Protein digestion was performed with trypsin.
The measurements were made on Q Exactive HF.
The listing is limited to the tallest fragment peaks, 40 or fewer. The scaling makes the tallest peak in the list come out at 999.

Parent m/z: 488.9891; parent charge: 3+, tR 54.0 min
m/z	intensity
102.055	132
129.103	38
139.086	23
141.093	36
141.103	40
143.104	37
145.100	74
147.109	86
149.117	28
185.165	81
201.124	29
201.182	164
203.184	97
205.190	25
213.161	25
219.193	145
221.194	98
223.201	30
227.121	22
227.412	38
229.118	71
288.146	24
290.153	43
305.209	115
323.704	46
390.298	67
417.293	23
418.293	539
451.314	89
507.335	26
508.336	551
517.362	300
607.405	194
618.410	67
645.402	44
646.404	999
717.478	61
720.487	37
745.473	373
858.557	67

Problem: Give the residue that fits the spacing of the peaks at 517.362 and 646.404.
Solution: The spacing comes out at 129.042. That corresponds to glutamate (E), residue mass 129.043.

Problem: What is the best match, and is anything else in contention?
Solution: {"(+304.21)-IVEVLVGK(+304.21)": "99%"}

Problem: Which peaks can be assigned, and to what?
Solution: E immonium = 102.06, internal VE-CO = 201.12, internal VE = 229.12, cleaved tag = 305.21, a1+ = 390.30, b1+ = 418.29, y1+ = 451.31, y2+ = 508.34, b2+ = 517.36, y3+ = 607.41, a3+ = 618.41, b3+ = 646.40, a4+ = 717.48, y4+ = 720.49, b4+ = 745.47, b5+ = 858.56

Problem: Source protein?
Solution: protein deglycase (A0A8C2RPP3), residues 219 to 226; number of other genes with the same peptide: 3.